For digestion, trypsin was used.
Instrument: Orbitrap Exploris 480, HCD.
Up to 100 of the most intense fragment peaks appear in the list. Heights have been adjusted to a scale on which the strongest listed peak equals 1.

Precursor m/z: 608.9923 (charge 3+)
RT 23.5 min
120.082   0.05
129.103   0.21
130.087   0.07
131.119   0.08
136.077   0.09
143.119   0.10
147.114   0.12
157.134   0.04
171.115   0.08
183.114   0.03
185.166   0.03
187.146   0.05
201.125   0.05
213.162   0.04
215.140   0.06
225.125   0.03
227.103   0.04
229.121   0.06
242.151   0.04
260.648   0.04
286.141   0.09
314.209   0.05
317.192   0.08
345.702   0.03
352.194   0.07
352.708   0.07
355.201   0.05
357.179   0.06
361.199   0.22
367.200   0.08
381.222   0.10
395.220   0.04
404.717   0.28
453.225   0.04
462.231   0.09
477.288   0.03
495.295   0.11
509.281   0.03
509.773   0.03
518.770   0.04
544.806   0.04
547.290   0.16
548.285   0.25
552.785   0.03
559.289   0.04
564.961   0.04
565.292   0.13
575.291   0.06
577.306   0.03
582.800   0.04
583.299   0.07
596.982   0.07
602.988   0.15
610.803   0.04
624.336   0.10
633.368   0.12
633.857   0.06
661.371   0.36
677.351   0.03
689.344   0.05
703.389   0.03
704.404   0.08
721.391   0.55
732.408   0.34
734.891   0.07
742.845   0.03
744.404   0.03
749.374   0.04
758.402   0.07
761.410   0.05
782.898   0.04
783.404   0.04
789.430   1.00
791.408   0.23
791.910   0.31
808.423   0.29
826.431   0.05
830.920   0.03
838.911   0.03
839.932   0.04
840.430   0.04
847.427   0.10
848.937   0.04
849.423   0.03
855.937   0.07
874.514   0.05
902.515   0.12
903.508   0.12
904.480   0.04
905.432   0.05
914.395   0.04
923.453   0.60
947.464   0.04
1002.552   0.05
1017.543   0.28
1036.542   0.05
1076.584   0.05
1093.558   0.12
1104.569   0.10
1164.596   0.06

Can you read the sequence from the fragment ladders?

With a charge of 3+, the precursor at m/z 608.9923 amounts to 1823.955 Da as a neutral molecule.

y series, read from the C-terminus, beginning at water plus a proton (19.018):
y1 147.114: +128.096 = K
y3 367.200: +220.086 = a gap that could be G + Y
y4 495.295: +128.095 = K
y5 624.336: +129.041 = E
y6 721.391: +97.055 = P
y7 808.423: +87.032 = S
y8 923.453: +115.030 = D
y9 1036.542: +113.089 = L/I
y10 1093.558: +57.016 = G
y11 1164.596: +71.038 = A
From the end of the y ladder to the whole peptide (MH+): 660.37 = a stretch of undetermined residues

b ions, from the N-terminus, starting at a proton (1.007):
b? 548.285: +547.278 = a stretch of undetermined residues
b? 661.371: +113.086 = L/I
b? 732.408: +71.037 = A
b? 789.430: +57.022 = G
b? 902.515: +113.085 = L/I
b? 1017.543: +115.028 = D
b? 1104.569: +87.026 = S

From these steps alone: <547.278>LAGLDSPEK<220.086>K. L stands for leucine or isoleucine, which have the same mass.

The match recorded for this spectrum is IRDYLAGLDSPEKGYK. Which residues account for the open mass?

- IRDY: calculated 547.275, observed 547.278
- GY: calculated 220.085, observed 220.086
Its calculated mass is 1823.942 Da, and the precursor gives 1823.955.

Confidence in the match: 99%
Marked peaks: y1-H2O+ = 129.103; y1-NH3+ = 130.087; immonium Y = 136.077; internal-GL-CO = 143.119; y1+ = 147.114; internal-GL = 171.115; internal-LD-CO = 201.125; internal-PE = 227.103; internal-LD = 229.121; internal-LAG = 242.151; internal-GLD = 286.141; y6-H2O++ = 352.194; internal-PEK = 355.201; internal-AGLD = 357.179; y6++ = 361.199; y3+ = 367.200; b7++ = 395.220; y7++ = 404.717; y8-H2O++ = 453.225; y8++ = 462.231; y4-H2O+ = 477.288; y4+ = 495.295; b9++ = 509.281; y9-H2O++ = 509.773; y9++ = 518.770; y10++ = 547.290; b4+ = 548.285; b10++ = 552.785; y11++ = 582.800; prec-H2O+++ = 602.988; y5+ = 624.336; b5+ = 661.371; y6-H2O+ = 703.389; y6+ = 721.391; b6+ = 732.408; b14++ = 758.402; b7+ = 789.430; y7+ = 808.423; b15-H2O++ = 830.920; b15++ = 839.932; b15++ isotope = 840.430; y15-H2O++ = 847.427; a8+ = 874.514; b8+ = 902.515; y8-H2O+ = 905.432; y8+ = 923.453; b9+ = 1017.543; y9+ = 1036.542; a10+ = 1076.584; y10+ = 1093.558; b10+ = 1104.569; y11+ = 1164.596